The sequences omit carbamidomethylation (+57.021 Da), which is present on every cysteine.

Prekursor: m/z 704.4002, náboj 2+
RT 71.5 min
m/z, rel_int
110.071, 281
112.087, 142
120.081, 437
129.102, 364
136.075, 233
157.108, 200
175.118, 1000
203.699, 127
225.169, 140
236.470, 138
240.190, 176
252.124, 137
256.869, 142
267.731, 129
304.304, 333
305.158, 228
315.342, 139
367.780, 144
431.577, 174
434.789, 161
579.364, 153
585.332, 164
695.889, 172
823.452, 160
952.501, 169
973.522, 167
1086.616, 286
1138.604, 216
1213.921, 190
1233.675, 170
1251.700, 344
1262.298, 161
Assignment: RLSVELTSSLFR (confidence 0.99)
Mods: none
Formula: C62H106N18O19
Calculated mass: 1406.7882 Da
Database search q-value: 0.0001
Protein match: Catenin beta-1 (CTNNB1, P35222)
Position in protein: 673-684
Organism: Homo sapiens
Measured neutral mass: 1406.786 Da
Residues whose order the peaks leave open: S3-V4, L6-S9
Explained peaks: 112.087 Imm-R-17; 120.081 Imm-F; 157.108 y1-18; 175.118 y1; 305.158 y2-17; 585.332 b5; 695.889 precursor-17^2; 823.452 y7; 952.501 y8; 973.522 b9; 1086.616 b10; 1138.604 y10; 1233.675 b11; 1251.700 y11

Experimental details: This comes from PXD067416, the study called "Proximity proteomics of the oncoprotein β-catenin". The origin of the sample is Homo sapiens. Sample conditions: strain: HEK293T; material: cells, streptavidin pull-down of biotinylated proteins; treatment: biotin; dose: 500 µM biotin; time: 0.5 h biotin labelling; medium: DMEM with 10% fetal bovine serum. The peptides come from proteins digested with trypsin. The instrument was LTQ Orbitrap Velos, and the fragmentation method was HCD.